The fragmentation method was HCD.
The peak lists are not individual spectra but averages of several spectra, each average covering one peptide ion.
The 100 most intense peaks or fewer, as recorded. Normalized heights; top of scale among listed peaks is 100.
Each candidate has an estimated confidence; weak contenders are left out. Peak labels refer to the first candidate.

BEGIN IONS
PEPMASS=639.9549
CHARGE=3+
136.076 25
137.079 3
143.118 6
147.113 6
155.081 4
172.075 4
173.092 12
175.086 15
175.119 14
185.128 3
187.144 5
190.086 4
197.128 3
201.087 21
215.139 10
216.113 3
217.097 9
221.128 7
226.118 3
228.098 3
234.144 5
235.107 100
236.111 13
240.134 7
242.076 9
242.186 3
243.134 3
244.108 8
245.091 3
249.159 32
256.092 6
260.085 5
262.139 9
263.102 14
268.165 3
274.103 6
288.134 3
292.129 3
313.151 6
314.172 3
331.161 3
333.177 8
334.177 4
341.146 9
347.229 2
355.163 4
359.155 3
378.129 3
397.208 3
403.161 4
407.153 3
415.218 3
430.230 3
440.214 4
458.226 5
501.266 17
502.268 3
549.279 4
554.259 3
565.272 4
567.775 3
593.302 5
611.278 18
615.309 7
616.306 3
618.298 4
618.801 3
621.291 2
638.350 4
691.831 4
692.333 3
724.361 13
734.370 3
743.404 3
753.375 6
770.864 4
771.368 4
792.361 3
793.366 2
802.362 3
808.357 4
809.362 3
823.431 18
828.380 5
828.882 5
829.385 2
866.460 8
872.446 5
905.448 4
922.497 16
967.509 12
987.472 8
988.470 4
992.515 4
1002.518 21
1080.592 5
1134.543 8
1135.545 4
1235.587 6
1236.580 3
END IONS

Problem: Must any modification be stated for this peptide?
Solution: No modification to report.

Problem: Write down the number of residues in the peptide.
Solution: Residue count: 17.

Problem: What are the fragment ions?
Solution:
147.113,y1
262.139,y2
333.177,y3
501.266,y5
615.309,y6
743.404,y7
872.446,y8
987.472,y9
1134.543,y10
567.775,y10++
1235.587,y11
618.298,y11++
691.831,y12++
770.864,y14++
828.380,y15++
263.102,b2
378.129,b3
245.091,b2-H2O
235.107,a2
240.134,internal PAA
256.092,internal DGT-H2O
274.103,internal DGT
355.163,internal PAAD
236.111,a2 M+1
334.177,y3 M+1
502.268,y5 M+1
616.306,y6 M+1
618.801,y11++ M+1
692.333,y12++ M+1
771.368,y14++ M+1
828.882,y15++ M+1
829.385,y15++ M+2
988.470,y9 M+1
1135.545,y10 M+1
1236.580,y11 M+1

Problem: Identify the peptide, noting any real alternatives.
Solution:
1) DFDGTFTFDEKNPAADK | firm

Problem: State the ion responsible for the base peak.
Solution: The ion a2 accounts for m/z 235.107: the first 2 residues (DF), charge 1+, minus CO.

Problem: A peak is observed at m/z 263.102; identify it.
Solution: m/z 263.102 is assigned as b2, that is, the first 2 residues (DF), charge 1+.

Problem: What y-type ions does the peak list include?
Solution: y1, y2, y3, y5, y6, y7, y8, y9, y10, y11, y12, y14 and y15.